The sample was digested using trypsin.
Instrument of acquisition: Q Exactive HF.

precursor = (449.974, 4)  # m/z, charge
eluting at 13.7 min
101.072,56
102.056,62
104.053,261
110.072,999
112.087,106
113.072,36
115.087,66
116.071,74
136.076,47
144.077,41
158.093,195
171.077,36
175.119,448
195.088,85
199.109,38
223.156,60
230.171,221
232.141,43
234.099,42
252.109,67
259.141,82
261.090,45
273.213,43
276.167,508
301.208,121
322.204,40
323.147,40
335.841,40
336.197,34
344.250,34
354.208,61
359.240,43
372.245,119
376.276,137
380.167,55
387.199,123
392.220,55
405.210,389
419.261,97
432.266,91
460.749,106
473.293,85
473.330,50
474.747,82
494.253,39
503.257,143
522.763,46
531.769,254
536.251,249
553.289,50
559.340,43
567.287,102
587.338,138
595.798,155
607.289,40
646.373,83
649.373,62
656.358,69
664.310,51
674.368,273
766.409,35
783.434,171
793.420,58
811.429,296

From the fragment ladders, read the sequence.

The uncharged mass of the precursor at m/z 449.974 (4+) is 1795.867 Da.

Here is the y series, read from the C-terminus and starting from water plus a proton (19.018):
y1 175.119: +156.101 = R
y2 276.167: +101.048 = T
y3 405.210: +129.043 = E
y4 536.251: +131.041 = M
y5 607.289: +71.038 = A
y6 664.310: +57.021 = G
Intact peptide (MH+) less the final y ion: 1132.56 = residues left unassigned

b series, N-terminal end first, starting from the mass of a proton (1.007):
b1 301.208: +300.201 = A with the terminal +229.16
b2 372.245: +71.037 = A
b3 473.293: +101.048 = T
b4 587.338: +114.045 = N
b5 674.368: +87.030 = S
b6 811.429: +137.061 = H

Given the precursor mass, the b ion at 811.429 and the y ion at 664.310 break bonds that are 322.14 apart: residues left unassigned

These singly charged ions give only part of the sequence: (tmt)-AATNSH<gap 322.14>GAMETR.

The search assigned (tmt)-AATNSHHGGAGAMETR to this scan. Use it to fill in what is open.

HGGA accounts for the 322.14 gap (calc. 322.139).
Whole peptide: calculated 1795.859 Da, measured 1795.867.

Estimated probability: 99%
Peaks accounted for: immonium E (102.056); immonium M (104.053); immonium H (110.072); immonium R-NH3 (112.087); y(1)-NH3 (158.093); y(1) (175.119); int. HG (195.088); cleaved tag (230.171); int. HGG (252.109); y(2)-NH3 (259.141); int. ME (261.090); a(1) (273.213); y(2) (276.167); b(1) (301.208); int. HGGA (323.147); b(8)+++ (335.841); a(2) (344.250); b(2) (372.245); y(3)-H2O (387.199); y(3) (405.210); b(3) (473.293); b(7)++ (474.747); b(8)-H2O++ (494.253); b(8)++ (503.257); b(9)-H2O++ (522.763); b(9)++ (531.769); y(4) (536.251); a(4) (559.340); b(10)++ (567.287); b(4) (587.338); b(11)++ (595.798); y(5) (607.289); a(5) (646.373); b(5)-H2O (656.358); y(6) (664.310); b(5) (674.368); a(6) (783.434); b(6)-H2O (793.420); b(6) (811.429)